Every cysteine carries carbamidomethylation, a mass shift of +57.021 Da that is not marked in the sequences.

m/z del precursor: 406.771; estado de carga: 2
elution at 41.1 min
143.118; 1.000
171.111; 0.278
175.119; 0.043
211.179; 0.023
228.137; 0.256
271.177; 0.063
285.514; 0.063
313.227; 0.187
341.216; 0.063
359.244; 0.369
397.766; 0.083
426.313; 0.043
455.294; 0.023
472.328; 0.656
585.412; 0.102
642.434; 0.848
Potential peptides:
#1 GLGLIAIR | 0.99
Modifications: none
Formula: C37H69N11O9
Bond coverage: 5 of 7
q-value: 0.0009
Protein match: Pectinesterase inhibitor domain-containing protein (VitviT2T_023217, A0ABY9DC36)
Protein positions: 66-73
Taxon: Vitis vinifera
Observed mass: 811.527 Da
Order not fixed by the main ion series: G1-L2, A6-I7
Ion assignments: 143.118 (a2), 642.434 (y6), 472.328 (y4), 359.244 (y3), 171.111 (b2), 228.137 (b3), 313.227 (a4), 585.412 (y5), 397.766 (precursor-H2O++), 271.177 (y2-NH3), 341.216 (b4), 175.119 (y1), 455.294 (y4-NH3)

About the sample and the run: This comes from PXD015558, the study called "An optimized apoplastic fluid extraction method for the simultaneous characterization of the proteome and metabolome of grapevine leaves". Source species: Vitis vinifera. The study optimises a vacuum-infiltration-centrifugation method to extract apoplastic fluid from grapevine leaves for simultaneous proteome and metabolome profiling. Two cultivars, Trincadeira and Regent, were sampled from clonal plants. Proteins were fractionated by 1D gel and digested in-gel. Apoplastic fluid from vacuum-infiltrated leaves; proteins precipitated with ammonium acetate in methanol, separated by 1D gel into two fractions, in-gel trypsin digestion; nanoLC425 Eksigent coupled to a TripleTOF 6600, search against NCBI Vitis vinifera. Recorded for this sample: material: leaf apoplastic fluid; extract: apoplastic proteins, methanol/ammonium acetate precipitated, in-gel trypsin digest. Cleavage enzyme: trypsin. Measurements were performed with TripleTOF 6600 as the instrument.